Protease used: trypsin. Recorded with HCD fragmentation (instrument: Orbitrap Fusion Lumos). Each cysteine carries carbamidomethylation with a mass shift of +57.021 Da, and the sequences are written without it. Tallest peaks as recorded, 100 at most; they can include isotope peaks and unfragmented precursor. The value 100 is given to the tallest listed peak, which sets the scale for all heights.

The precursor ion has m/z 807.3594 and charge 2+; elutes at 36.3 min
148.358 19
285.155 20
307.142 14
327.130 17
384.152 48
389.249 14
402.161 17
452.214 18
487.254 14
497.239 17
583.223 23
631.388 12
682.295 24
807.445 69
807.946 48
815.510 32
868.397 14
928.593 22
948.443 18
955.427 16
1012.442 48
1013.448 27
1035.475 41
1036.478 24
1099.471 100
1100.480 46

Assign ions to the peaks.
307.142 (y2), 583.223 (y4), 682.295 (y5), 868.397 (y7), 955.427 (y8), 1012.442 (y9), 1099.471 (y10), 402.161 (b4), 948.443 (y9-CH4SO), 1035.475 (y10-CH4SO), 327.130 (b3-H2O), 384.152 (b4-H2O), 497.239 (b5-H2O), 285.155 (internal NGL), 1013.448 (y9 isotope), 1036.478 (y10-CH4SO isotope), 1100.480 (y10 isotope)

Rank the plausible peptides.
ETNGLSGSSVVM[Oxidation]ECK
Probability correct: 99%